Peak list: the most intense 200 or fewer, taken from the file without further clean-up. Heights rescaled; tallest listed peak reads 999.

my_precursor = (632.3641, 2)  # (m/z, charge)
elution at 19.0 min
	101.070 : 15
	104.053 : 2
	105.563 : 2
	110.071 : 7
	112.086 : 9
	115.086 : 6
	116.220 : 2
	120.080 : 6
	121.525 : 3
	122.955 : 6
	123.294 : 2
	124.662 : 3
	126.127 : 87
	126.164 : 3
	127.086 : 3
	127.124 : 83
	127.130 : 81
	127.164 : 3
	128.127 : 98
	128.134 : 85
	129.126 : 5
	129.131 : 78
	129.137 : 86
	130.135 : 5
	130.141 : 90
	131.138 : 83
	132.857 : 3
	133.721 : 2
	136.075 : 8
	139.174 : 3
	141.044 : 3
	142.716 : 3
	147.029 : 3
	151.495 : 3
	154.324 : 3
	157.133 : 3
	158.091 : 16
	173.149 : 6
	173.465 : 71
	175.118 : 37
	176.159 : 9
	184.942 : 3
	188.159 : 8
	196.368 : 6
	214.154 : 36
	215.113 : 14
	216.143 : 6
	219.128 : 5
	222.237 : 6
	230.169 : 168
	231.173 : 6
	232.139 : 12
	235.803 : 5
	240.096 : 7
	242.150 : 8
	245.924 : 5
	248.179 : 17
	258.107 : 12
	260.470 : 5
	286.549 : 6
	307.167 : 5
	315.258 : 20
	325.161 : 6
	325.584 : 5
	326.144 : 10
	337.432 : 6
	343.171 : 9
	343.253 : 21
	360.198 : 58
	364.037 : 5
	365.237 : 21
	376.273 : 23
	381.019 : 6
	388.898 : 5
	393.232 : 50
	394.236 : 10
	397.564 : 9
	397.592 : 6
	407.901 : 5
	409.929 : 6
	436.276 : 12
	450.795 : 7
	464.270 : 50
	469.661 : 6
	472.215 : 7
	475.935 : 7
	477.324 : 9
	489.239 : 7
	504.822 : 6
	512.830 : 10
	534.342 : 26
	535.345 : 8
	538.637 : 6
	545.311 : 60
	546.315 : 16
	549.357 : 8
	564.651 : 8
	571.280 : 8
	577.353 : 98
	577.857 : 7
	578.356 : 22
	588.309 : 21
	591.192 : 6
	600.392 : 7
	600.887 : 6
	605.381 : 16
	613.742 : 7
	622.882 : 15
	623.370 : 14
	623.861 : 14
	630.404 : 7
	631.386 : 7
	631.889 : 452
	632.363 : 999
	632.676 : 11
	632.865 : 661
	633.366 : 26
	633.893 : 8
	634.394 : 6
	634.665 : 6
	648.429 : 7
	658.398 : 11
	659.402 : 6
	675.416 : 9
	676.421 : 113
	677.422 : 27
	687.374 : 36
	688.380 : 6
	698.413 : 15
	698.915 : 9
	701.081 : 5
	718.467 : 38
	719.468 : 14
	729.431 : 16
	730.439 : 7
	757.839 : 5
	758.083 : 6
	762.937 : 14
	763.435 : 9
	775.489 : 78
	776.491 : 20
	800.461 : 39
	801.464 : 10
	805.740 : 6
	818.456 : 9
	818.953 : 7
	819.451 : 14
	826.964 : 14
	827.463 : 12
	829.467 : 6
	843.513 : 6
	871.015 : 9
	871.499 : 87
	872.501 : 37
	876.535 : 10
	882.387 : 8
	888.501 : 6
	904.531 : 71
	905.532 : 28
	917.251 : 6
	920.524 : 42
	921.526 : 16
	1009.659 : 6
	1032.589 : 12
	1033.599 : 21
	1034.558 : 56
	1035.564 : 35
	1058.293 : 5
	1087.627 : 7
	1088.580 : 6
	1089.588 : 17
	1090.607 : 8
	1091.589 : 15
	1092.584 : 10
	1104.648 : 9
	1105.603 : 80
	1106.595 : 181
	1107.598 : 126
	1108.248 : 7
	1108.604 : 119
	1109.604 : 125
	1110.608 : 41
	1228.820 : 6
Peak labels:
175.12,y1 +R
232.14,y2 +G
360.20,y3 +Q
489.24,y4 +E
588.31,y5 +V
687.37,y6 +V
800.46,y7 +L
871.50,y8 +A
393.23,b1 +[TMT6plex]-Y
464.27,b2 +A
577.35,b3 +L
676.42,b4 +V
775.49,b5 +V
904.53,b6 +E
1032.59,b7 +Q
158.09,y1-NH3
215.11,y2-NH3
343.17,y3-NH3
472.22,y4-NH3
571.28,y5-NH3
365.24,a1
436.28,a2
549.36,a3
648.43,a4
876.54,a6
632.36,precursor 2+
101.07,imm Q
112.09,imm R-NH3
136.08,imm Y
230.17,intact tag
126.13,reporter ion
127.12,reporter ion
127.13,reporter ion
128.13,reporter ion
128.13,reporter ion
129.13,reporter ion
129.13,reporter ion
129.14,reporter ion
130.14,reporter ion
130.14,reporter ion
131.14,reporter ion
231.17,intact tag M+1
394.24,b1 M+1
578.36,b3 M+1
632.87,precursor 2+ M+1
633.37,precursor 2+ M+2
677.42,b4 M+1
688.38,y6 M+1
776.49,b5 M+1
801.46,y7 M+1
872.50,y8 M+1
905.53,b6 M+1
Candidate sequences:
- [TMT6plex]-YALVVEQGR (99%)
Modified residues: a TMT 6/10/11-plex tag on the N-terminus
Precursor error: -3.9 ppm
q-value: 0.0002
Source protein: Redoxin domain-containing protein (CTHT_0017520, G0S2K2)
Residues: 166-174
Organism: Chaetomium thermophilum
Observed mass: 1262.714 Da

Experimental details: Organism(s): Thermochaetoides thermophila. Conditions of this sample: strain: CGMCC 3.17990; material: mycelium; medium: CCM medium; time: 3 days growth; temperature: 30, 50 and 55 °C mixed in one TMT set; fraction: 9. Digestion enzyme: trypsin. Fragmentation by HCD; spectra measured on Q Exactive Plus.